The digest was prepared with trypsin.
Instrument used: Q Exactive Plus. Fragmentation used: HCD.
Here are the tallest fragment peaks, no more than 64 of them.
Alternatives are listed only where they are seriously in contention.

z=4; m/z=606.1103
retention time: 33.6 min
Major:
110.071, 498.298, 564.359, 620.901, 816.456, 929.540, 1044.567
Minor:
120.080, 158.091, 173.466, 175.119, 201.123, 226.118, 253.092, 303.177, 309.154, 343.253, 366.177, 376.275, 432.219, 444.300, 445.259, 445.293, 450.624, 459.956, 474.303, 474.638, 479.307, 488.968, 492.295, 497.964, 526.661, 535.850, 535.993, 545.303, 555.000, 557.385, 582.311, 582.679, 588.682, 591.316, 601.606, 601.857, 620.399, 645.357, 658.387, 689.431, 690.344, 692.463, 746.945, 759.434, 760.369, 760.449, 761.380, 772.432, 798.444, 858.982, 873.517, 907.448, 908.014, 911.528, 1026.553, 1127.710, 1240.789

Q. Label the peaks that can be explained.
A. 175.119 y1 +R; 303.177 y2 +Q; 432.219 y3 +E; 545.303 y4 +I; 658.387 y5 +L; 759.434 y6 +T; 816.456 y7 +G; 929.540 y8 +I; 1044.567 y9 +D; 591.316 y10^2+ +H; 343.253 b1 +[TMT6plex]-L; 479.307 b6^2+; 535.850 b7^2+ +I; 1127.710 b8 +G; 564.359 b8^2+; 1240.789 b9 +I; 620.901 b9^2+; 689.431 b10^2+ +H; 459.956 b10^3+; 746.945 b11^2+ +D; 498.298 b11^3+; 535.993 b12^3+ +I; 555.000 b13^3+ +G; 588.682 b14^3+ +T; 158.091 y1-17; 798.444 y7-18; 911.528 y8-18; 1026.553 y9-18; 582.311 y10-18^2+; 692.463 b4-17; 873.517 b14-18^2+; 601.606 p-18^4+; 601.857 p-17^4+; 253.092 int(HD); 366.177 int(IHD); 110.071 immonium H; 120.080 immonium F

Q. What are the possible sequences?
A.
- [TMT6plex]-LRPLFTIGIHDIGTLIEQR, probability 0.99

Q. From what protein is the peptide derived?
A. DUF4484 domain-containing protein (CTHT_0070200, G0SHJ1, Chaetomium thermophilum), residues 283 to 301.

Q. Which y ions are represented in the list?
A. y1, y2, y3, y4, y5, y6, y7, y8, y9 and y10.

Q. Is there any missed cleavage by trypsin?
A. Missed cleavages: none.